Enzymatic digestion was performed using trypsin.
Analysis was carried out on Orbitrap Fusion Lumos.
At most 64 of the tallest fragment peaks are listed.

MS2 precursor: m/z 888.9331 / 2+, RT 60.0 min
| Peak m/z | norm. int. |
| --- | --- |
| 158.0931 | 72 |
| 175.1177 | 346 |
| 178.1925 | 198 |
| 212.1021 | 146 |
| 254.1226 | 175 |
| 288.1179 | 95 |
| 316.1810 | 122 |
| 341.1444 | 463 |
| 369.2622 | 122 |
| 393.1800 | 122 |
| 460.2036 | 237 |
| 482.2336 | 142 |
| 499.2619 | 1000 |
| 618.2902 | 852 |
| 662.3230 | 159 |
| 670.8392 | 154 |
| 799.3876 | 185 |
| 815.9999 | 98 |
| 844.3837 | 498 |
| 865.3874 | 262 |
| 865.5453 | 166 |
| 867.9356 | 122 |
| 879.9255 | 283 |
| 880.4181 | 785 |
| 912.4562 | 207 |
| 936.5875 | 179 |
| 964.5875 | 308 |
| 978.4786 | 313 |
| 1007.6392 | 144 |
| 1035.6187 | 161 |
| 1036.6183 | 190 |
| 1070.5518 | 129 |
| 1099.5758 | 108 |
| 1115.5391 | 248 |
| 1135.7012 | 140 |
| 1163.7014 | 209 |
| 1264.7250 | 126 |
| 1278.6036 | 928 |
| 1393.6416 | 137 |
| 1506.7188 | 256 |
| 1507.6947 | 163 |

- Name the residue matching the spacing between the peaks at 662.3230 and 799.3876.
  Subtraction gives 137.0646, which matches the residue mass of histidine (H) (137.0589).

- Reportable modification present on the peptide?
  No, there is none to report.

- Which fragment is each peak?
  158.0931 y1-NH3, 175.1177 y1, 254.1226 b2-NH3, 482.2336 b4-NH3, 499.2619 b4, 662.3230 b5, 670.8392 b11^2+, 799.3876 b6, 865.3874 y7, 879.9255 parent-H2O^2+, 880.4181 parent-NH3^2+, 912.4562 b7, 978.4786 y8, 1115.5391 y9, 1278.6036 y10, 1393.6416 y11, 1506.7188 y12

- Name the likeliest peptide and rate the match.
  NRLDYHISVQNMMR
How sure: very high
Other contenders: none found
Likely interfering peptide: VLRPQVTAVAQQNQGEVPEPQDMK (3+, m/z 888.12): 369.2622 b3, 393.1800 y3, 618.2902 y5, 844.3837 y7, 964.5875 b9